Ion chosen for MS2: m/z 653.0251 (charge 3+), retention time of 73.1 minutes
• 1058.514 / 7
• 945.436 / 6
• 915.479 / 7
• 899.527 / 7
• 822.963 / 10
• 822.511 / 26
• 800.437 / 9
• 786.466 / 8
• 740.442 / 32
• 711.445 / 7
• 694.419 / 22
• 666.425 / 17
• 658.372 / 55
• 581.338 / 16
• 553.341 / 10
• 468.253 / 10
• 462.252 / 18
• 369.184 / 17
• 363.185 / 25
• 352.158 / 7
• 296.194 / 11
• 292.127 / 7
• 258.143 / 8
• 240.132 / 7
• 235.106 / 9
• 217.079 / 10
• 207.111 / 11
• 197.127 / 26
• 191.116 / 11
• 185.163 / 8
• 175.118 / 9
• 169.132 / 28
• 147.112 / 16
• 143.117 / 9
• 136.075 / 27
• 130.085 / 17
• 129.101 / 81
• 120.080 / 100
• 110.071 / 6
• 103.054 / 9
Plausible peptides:
  [+43.0058]-AFTDPRDVLLKPVVSEK | good, 85%
  anything else | speculative, 15%
Molecular formula: C88H145N23O27 | Error: -7.4 ppm | Intensity explained: 70% | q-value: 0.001 | Source protein: Large ribosomal subunit protein uL23 (rplW, Q9L0D8) | Residues: 42-58 | Observed mass: 1956.053 Da
Peak assignments: {"Imm-F": 120.080, "y1-H2O": 129.101, "y1-NH3": 130.085, "y1": 147.112, "internal PV-CO": 169.132, "internal PV": 197.127, "internal TD": 217.079, "y2-H2O": 258.143, "internal PVV": 296.194, "y3": 363.185, "internal DPR": 369.184, "y4": 462.252, "internal PRDV": 468.253, "internal PRDVL": 581.338, "y6": 658.372, "internal PRDVLL": 694.419, "y13 2+": 740.442, "y7": 786.466, "b8": 945.436, "b9": 1058.514}

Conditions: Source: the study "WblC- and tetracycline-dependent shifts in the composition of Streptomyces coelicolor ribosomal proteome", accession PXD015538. Material from Streptomyces coelicolor A3(2) was analysed. The study tests whether the antibiotic-responsive transcription factor WblC (WhiB7) changes the protein composition of ribosomes during tetracycline stress in Streptomyces coelicolor. 70S ribosome fractions from untreated wild type, tetracycline-treated wild type and tetracycline-treated ΔwblC cells were compared by label-free quantitative proteomics. The enzyme used for digestion was trypsin. Instrument = Q Exactive; fragmentation = HCD.